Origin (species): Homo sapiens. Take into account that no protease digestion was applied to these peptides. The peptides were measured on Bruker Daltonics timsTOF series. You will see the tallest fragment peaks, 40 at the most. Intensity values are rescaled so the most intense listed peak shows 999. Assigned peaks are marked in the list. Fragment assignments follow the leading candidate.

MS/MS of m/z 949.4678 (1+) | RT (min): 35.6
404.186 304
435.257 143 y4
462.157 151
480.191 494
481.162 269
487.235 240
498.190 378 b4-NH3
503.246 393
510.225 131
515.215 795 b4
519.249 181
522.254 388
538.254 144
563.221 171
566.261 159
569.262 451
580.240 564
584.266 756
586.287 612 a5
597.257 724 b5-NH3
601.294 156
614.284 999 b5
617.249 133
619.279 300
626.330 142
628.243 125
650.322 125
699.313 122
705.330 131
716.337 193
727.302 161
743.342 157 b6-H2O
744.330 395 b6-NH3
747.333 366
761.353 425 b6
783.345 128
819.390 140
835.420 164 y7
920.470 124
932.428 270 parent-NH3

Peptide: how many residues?
Length: 8 residues.

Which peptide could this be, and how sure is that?
NDERVFVA (90%)

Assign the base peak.
m/z 614.284 corresponds to b5, i.e. the first 5 residues (NDERV), charge 1+.

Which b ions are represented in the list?
b4, b5 and b6.